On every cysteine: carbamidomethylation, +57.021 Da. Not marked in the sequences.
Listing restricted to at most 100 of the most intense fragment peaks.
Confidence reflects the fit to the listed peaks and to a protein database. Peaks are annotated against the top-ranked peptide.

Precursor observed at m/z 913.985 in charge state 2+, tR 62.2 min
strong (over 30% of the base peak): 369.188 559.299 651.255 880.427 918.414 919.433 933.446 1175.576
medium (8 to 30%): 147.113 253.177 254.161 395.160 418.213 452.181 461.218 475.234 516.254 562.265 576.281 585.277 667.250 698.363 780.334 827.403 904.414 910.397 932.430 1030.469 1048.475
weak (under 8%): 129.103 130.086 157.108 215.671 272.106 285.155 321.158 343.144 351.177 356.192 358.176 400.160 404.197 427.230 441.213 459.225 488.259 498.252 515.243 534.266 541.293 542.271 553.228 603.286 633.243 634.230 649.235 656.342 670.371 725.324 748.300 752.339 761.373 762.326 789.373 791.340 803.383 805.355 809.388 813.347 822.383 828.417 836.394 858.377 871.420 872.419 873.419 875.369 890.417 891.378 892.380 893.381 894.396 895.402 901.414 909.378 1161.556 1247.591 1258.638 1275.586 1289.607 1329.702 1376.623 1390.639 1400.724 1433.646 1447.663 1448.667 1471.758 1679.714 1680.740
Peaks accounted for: y12 at 1329.702; y13 at 1400.724; y14 at 1471.758; b4 at 285.155; b5 at 356.192; b6 at 427.230; y1-H2O at 157.108; y12-H2O²⁺ at 656.342
Shortlist:
1. AAAAAAAAAEAEKIAEIER - toss-up, 60%
Observed mass: 1825.955 Da

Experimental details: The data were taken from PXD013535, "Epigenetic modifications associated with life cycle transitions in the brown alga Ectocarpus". Taxonomy: Ectocarpus siliculosus. Sample conditions: strain: Ec32; material: histones from isolated nuclei; extract: acid-extracted histones, SDS-PAGE gel band, protease digest. Proteolysis was carried out with trypsin. The measurements used Q Exactive HF-X as the mass spectrometer and HCD for fragmentation.